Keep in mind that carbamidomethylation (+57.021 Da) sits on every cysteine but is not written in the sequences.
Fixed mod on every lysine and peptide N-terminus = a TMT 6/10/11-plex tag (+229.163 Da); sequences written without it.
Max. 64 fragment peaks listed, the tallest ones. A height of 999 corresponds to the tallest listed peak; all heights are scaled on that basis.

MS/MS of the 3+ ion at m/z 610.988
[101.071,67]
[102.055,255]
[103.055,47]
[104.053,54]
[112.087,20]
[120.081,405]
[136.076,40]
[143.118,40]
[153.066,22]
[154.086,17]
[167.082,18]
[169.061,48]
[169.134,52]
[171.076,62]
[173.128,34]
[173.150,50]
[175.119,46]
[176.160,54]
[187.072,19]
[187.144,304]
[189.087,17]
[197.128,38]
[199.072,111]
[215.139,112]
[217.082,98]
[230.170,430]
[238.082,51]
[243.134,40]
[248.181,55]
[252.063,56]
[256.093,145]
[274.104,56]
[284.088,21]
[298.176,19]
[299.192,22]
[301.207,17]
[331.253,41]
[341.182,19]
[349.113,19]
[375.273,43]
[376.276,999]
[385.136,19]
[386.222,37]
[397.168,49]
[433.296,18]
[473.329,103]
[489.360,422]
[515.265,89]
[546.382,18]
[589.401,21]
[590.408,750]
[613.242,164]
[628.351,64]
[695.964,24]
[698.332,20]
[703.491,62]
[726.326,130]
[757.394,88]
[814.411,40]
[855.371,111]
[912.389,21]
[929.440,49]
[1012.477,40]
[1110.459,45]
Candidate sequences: {"S(ph)SELEGDTITLK": "80%", "SS(ph)ELEGDTITLK": "20%"}
Localization is not certain.
From protein: Serine/threonine-protein kinase MARK2 (MARK2, Q7KZI7)
Location: 365-376
Neutral mass: 1829.942 Da
Peak annotations for the first candidate: Imm-E 102.055 | EG-H2O internal 169.061 | EG internal 187.072 | TI-CO internal 187.144 | SE-CO internal 189.087 | TI-H2O internal 197.128 | SE-H2O internal 199.072 | TI internal 215.139 | SE internal 217.082 | whole tag 230.170 | EL internal 243.134 | GDT-H2O internal 256.093 | GDT internal 274.104 | y1 376.276 | b2-H3PO4 386.222 | b1 397.168 | y2 489.360 | b3-H3PO4 515.265 | y3 590.408 | b3 613.242 | b4-H3PO4 628.351 | a4 698.332 | y4 703.491 | b4 726.326 | b5-H3PO4 757.394 | b6-H3PO4 814.411 | b5 855.371 | b6 912.389 | b7-H3PO4 929.440 | b8-H2O 1110.459

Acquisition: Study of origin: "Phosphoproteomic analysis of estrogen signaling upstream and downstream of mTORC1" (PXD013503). The analysed material came from Homo sapiens. Conditions of this sample: strain: MCF-7; material: cells; mixed conditions: estrogen; estrogen plus rapamycin. The mass spectrometer was Q Exactive.